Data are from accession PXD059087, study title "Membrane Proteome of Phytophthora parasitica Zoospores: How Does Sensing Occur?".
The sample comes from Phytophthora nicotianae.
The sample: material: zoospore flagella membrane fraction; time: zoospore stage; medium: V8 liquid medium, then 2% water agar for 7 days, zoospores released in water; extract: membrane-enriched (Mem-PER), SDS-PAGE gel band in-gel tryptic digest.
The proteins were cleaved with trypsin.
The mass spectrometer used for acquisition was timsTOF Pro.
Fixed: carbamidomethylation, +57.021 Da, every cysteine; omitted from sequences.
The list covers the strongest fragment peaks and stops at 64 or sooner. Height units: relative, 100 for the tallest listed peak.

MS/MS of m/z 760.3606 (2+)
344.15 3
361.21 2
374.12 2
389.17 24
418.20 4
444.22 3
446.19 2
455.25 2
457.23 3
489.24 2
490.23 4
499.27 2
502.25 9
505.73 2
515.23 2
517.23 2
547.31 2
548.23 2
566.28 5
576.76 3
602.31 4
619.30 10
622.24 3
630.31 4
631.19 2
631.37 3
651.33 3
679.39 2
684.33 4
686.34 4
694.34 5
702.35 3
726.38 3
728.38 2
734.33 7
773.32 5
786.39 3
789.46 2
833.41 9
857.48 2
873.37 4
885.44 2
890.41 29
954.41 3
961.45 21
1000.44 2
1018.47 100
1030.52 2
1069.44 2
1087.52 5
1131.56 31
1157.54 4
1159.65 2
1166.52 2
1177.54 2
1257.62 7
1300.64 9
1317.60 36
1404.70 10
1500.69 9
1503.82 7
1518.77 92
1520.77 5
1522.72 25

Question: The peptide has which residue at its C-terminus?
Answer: Lysine (K).

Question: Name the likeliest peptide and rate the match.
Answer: AMWIGAGVDEEDVK
Confidence in the match: 0.99
Could also be: none

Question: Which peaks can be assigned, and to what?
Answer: 361.21 = y3, 619.30 = y5, 734.33 = y6, 890.41 = y8, 961.45 = y9, 1018.47 = y10, 1131.56 = y11, 566.28 = y11^2+, 389.17 = b3, 502.25 = b4, 630.31 = b6, 786.39 = b8, 873.37 = y8-NH3, 602.31 = a6, 374.12 = int(DEE)

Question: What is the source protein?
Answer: PA domain-containing protein (L916_08267, W2J2G2), residues 615 to 628; number of other genes with the same peptide: 3.

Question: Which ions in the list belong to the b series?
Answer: b3, b4, b6 and b8.

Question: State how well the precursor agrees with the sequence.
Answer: Theory gives m/z 760.3585; the error is then +2.8 ppm.